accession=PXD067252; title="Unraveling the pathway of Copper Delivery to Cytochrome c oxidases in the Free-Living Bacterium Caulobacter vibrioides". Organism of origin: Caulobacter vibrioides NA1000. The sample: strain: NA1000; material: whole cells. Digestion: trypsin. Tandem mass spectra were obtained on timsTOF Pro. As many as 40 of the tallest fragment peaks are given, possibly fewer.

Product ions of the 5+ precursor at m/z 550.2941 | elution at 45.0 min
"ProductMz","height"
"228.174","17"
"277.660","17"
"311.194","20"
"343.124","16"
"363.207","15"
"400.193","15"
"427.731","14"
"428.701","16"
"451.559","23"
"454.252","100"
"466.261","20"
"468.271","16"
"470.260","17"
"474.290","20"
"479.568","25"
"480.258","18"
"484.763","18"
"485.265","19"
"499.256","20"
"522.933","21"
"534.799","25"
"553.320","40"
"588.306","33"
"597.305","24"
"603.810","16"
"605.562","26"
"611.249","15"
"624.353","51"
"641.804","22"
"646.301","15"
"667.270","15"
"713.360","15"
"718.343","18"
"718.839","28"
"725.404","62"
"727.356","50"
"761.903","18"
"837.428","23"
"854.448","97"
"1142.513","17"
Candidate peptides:
1) KVTGSDAHDRVDATIITLETAVHAAR [fairly confident]
Chemical formula: C116H195N37O40
Calculated monoisotopic mass: 2746.4362 Da
Matched intensity: 58%
Bonds covered: 11 of 25
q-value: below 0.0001
From protein: Host cell attachment protein (CCNA_02604, A0A0H3CAZ2)
Position in protein: 108-133
Protein's organism: Caulobacter vibrioides
Observed mass: 2746.434 Da
Order not shown by the fragments: K1-V2, T3-D6, A7-A13, T17-L18, H23-R26
Ions assigned: 454.252 is y4, 553.320 is y5, 624.353 is y6, 725.404 is y7, 363.207 is y7 2+, 854.448 is y8, 427.731 is y8 2+, 534.799 is y10 2+, 228.174 is b2, 588.306 is b6, 451.559 is b13 3+, 727.356 is b14 2+, 522.933 is b15 3+, 837.428 is y8-NH3, 718.343 is b14-H2O 2+, 718.839 is b14-NH3 2+